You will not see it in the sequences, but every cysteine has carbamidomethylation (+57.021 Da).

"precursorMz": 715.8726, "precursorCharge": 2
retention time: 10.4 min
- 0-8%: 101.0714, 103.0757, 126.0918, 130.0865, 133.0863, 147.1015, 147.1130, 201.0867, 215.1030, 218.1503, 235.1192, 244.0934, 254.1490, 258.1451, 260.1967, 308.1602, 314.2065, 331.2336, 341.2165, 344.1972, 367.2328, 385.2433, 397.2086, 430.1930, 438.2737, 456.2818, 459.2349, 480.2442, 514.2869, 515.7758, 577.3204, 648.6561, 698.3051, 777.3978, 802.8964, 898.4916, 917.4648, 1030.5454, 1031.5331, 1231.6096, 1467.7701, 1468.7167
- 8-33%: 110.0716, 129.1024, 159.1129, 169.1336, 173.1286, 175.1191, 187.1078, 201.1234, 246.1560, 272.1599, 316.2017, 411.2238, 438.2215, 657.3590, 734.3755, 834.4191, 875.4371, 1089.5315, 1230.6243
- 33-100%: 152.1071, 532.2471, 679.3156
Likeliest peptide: TVAEK[Crotonyl]GAESTELK
Match confidence: high, 90%
Formula: C61H103N15O24
Precursor mass error: +0.4 ppm
Matched intensity: 18%
From protein: D-mannonate oxidoreductase (uxuB, P39160)
Position in protein: 80-92
Observed mass: 1429.731 Da
Peptide ends: one end was not made by the enzyme
Matched peaks: 129.1024 y1-H2O; 130.0865 y1-NH3; 147.1130 y1; 173.1286 a2; 201.1234 b2; 254.1490 b3-H2O; 260.1967 y2; 272.1599 b3; 515.7758 y9^2; 577.3204 y5; 777.3978 y7; 834.4191 y8; 1030.5454 y9; 1230.6243 y11

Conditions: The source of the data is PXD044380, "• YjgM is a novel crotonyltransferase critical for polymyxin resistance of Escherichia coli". The sample is from Escherichia coli. The sample: material: whole-cell protein; genotype: wild type; extract: crotonyl-lysine peptide enrichment. Cleaved with trypsin. The fragmentation method was HCD, and the measurements were made on Q Exactive.